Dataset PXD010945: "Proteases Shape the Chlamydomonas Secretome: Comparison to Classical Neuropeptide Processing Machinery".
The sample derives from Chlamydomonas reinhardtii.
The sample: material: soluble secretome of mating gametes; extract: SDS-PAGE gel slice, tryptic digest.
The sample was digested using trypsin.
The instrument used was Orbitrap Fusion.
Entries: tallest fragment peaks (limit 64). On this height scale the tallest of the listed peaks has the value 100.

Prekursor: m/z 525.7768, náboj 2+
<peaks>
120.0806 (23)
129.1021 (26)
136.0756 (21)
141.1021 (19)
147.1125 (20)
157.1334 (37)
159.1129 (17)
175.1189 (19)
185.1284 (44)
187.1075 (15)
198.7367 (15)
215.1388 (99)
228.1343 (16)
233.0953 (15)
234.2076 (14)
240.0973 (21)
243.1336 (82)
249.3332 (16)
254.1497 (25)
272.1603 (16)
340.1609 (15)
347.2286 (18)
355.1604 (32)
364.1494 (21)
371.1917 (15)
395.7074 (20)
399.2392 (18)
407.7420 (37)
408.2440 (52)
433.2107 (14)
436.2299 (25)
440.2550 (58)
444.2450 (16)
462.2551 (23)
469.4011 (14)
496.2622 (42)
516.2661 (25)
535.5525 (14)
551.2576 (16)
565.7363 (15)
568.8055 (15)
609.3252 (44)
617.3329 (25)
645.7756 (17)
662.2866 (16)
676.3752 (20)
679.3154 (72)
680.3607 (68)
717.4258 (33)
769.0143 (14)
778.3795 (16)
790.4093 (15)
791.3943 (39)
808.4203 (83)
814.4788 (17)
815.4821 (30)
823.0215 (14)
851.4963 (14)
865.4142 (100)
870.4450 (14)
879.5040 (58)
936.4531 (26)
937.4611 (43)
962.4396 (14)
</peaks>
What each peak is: 147.1125 [y1 +K] | 347.2286 [y3 +TV] | 462.2551 [y4 +D] | 609.3252 [y5 +F] | 680.3607 [y6 +A] | 808.4203 [y7 +Q] | 937.4611 [y8 +E] | 243.1336 [b2 +LE] | 371.1917 [b3 +Q] | 129.1021 [y1-H2O] | 444.2450 [y4-H2O] | 790.4093 [y7-H2O] | 791.3943 [y7-NH3] | 395.7074 [y7-H2O(2+)] | 215.1388 [a2] | 364.1494 [FDT internal] | 120.0806 [Imm-F]
Top hit: LEQAFDTVK 0.99
Elemental formula: C47H75N11O16 | Backbone bonds with an ion: 7 of 8 | Protein match: Uncharacterized protein (CHLRE_06g278350v5, A8J1W1) | Location: 325-333 | Stretches of unproven order: T7-V8